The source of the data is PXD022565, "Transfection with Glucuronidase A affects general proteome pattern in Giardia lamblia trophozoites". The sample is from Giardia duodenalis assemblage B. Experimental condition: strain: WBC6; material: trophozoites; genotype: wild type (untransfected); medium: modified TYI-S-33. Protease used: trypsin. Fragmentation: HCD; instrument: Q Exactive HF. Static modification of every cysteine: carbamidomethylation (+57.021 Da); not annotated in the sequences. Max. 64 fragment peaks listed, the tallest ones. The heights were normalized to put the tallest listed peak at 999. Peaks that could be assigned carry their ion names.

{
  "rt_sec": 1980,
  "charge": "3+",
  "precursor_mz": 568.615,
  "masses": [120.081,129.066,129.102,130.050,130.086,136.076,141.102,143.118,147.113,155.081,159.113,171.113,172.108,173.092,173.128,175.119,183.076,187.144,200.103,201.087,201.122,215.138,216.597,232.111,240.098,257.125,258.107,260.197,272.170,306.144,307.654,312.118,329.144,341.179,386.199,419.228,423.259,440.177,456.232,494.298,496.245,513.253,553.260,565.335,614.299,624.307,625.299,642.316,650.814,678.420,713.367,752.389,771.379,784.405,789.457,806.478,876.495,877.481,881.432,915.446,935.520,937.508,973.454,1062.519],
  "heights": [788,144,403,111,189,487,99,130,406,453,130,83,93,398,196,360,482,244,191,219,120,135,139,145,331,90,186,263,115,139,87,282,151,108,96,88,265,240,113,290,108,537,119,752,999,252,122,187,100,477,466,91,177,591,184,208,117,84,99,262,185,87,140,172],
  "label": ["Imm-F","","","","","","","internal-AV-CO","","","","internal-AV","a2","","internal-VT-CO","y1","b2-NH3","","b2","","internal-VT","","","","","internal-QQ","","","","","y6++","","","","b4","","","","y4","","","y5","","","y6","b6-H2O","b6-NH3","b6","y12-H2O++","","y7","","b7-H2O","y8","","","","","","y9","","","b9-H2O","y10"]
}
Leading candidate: QASVQQFMAVTGSGHR
Estimated confidence: 0.99
Modifications: none
Share of listed intensity explained: 44%
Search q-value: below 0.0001